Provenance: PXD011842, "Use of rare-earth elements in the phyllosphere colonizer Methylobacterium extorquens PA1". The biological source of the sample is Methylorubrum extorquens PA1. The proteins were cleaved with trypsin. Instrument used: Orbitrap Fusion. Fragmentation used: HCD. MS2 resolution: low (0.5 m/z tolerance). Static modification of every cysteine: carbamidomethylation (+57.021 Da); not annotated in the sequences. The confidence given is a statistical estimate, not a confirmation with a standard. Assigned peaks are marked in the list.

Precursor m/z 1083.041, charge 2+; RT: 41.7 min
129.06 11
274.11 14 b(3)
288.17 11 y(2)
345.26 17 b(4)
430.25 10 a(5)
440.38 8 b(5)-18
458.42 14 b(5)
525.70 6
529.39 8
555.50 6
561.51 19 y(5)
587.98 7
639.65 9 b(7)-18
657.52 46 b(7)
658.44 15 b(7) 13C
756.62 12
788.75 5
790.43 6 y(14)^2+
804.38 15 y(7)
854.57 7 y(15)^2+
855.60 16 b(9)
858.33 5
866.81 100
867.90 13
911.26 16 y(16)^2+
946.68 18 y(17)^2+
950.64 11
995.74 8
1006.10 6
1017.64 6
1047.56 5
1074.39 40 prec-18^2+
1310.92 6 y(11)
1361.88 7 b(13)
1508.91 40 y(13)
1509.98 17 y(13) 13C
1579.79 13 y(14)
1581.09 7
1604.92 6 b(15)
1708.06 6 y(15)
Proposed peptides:
- SADALKAPTYVEDKDSGELR [0.99]
PTMs: none | Calculated mass: 2164.0648 Da | Bonds covered: 9 of 19 | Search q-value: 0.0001 | Residues the ladder does not order: S1-D3, P8-T9, Y10-D13, K14-D15, S16-E18, L19-R20